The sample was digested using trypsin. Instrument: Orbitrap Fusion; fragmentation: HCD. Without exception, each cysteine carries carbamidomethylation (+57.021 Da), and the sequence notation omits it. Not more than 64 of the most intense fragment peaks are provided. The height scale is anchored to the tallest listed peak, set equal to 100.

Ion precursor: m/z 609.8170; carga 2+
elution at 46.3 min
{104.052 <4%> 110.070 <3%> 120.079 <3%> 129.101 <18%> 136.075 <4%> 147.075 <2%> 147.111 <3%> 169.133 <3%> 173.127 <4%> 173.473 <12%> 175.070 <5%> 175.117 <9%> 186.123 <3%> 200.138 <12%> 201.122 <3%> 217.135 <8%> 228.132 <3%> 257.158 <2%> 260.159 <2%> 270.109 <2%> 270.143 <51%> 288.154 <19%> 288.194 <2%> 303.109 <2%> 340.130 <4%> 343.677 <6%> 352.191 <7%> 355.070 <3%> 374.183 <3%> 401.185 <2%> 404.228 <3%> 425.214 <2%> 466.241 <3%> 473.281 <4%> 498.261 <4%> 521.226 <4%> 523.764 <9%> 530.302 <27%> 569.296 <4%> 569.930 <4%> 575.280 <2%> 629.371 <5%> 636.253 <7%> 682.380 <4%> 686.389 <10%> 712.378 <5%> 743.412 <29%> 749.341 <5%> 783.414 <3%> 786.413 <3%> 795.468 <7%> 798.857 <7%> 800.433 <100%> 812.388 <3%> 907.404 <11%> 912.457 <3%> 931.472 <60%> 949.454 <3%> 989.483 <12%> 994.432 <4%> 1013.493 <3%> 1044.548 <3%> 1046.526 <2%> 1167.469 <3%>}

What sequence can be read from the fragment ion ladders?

Precursor m/z 609.8170, charge 2+, neutral mass 1217.619 Da.

y series, read from the C-terminus, beginning at water plus a proton (19.018):
y1 175.117: +156.099 = R
y? 473.281: +298.164 = an open gap
y? 530.302: +57.021 = G
y? 629.371: +99.069 = V
y? 686.389: +57.018 = G
y? 743.412: +57.023 = G
y? 800.433: +57.021 = G
y? 931.472: +131.039 = M
y? 1044.548: +113.076 = L/I
The whole peptide (MH+) lies 174.08 above the last y ion, matching tentatively S + S

Reading from the N-terminal end, the b series starts at a proton (1.007):
b2 175.070: +174.063 = tentatively S + S
b3 288.154: +113.084 = L/I

These singly charged ions give only part of the sequence: (174.063 Da)LMGGGVG(298.164 Da)R. Leu and Ile weigh the same, so both are written L.

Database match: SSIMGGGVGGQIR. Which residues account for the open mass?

The gap of 174.063 is SS, calculated 174.064.
The gap of 298.164 is GQI, calculated 298.164.
Its calculated mass is 1217.619 Da, and the precursor gives 1217.619.

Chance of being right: 0.99
Ions assigned: imm(M) (104.052) | a2 (147.075) | internal-SI-CO (173.127) | b2 (175.070) | y1 (175.117) | internal-SI (201.122) | a3 (260.159) | b3-H2O (270.143) | b3 (288.154) | internal-MGGG (303.109) | b4-H2O (401.185) | y10++ (466.241) | y4 (473.281) | y5 (530.302) | y6 (629.371) | y7 (686.389) | y8 (743.412) | y9-NH3 (783.414) | y9 (800.433) | y10 (931.472) | y11 (1044.548)